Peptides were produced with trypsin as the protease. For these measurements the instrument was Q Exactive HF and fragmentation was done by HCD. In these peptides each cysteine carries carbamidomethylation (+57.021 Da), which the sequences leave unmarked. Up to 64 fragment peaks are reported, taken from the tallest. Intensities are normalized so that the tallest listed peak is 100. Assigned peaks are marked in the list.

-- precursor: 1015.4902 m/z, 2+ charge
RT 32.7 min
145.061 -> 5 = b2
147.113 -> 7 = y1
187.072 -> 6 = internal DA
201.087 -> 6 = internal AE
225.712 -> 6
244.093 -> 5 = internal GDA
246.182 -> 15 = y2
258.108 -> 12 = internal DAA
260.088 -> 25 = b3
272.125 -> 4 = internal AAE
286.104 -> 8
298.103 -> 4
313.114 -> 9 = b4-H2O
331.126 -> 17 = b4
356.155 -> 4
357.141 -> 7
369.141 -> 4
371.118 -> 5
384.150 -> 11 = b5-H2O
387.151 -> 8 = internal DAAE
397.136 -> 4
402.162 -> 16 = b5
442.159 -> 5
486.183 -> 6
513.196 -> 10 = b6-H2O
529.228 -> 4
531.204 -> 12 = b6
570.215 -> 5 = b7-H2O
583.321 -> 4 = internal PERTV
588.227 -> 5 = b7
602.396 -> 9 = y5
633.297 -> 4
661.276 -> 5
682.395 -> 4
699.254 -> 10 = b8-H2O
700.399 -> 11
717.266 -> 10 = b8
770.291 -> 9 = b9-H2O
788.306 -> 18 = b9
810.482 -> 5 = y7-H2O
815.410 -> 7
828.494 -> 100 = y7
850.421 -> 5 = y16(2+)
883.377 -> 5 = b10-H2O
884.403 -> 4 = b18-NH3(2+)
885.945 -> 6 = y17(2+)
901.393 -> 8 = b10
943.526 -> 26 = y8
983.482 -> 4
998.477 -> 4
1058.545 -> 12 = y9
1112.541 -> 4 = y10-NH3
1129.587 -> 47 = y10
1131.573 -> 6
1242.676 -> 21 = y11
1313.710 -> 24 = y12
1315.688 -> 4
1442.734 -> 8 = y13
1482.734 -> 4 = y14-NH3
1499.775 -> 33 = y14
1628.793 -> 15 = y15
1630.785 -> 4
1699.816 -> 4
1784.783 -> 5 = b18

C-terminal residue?
K, that is, lysine.

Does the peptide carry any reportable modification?
Modifications to report: none.

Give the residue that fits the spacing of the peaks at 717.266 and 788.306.
For a gap of 71.040, the match is alanine (A), with residue mass 71.037.

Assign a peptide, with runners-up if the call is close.
SGDAAEGEAIADDPERTVVK
Reliability: confident

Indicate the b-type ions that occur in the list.
b2, b3, b4, b5, b6, b7, b8, b9, b10 and b18.

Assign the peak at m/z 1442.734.
The signal at m/z 1442.734 corresponds to y13, namely the last 13 residues (EAIADDPERTVVK), charge 1+.

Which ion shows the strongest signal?
At m/z 828.494: y7, corresponding to the last 7 residues (PERTVVK), charge 1+.

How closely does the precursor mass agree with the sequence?
The theoretical value, m/z 1015.4873, yields a relative error of +2.9 ppm.